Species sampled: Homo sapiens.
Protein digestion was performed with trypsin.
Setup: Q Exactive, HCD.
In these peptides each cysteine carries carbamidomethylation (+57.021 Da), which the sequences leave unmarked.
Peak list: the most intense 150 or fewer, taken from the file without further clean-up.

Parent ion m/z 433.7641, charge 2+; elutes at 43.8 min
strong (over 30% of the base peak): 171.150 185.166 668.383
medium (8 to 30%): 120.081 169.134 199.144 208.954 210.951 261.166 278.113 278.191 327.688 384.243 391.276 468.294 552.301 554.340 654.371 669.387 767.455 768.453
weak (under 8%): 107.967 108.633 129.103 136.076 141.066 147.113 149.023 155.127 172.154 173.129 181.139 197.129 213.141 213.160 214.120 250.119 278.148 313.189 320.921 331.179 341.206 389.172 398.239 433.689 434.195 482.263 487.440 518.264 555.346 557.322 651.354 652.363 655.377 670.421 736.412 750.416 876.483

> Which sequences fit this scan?
1. VVNYLPR(+6) (very strong, 99%)

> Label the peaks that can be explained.
* 136.076 = immonium Y
* 171.150 = a2
* 172.154 = a2 iso1
* 181.139 = y1
* 199.144 = b2
* 214.120 = int VN
* 250.119 = int NY-CO
* 261.166 = y2-NH3
* 278.113 = int NY
* 278.191 = y2
* 313.189 = b3
* 391.276 = y3
* 554.340 = y4
* 555.346 = y4 iso1
* 651.354 = y5-NH3
* 652.363 = y5-NH3 iso1
* 668.383 = y5
* 669.387 = y5 iso1
* 767.455 = y6
* 768.453 = y6 iso1

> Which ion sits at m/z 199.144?
The peak at m/z 199.144 is assigned to b2, which represents the first 2 residues (VV), charge 1+.

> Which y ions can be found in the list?
y1, y2, y3, y4, y5 and y6.

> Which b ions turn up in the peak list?
b2 and b3.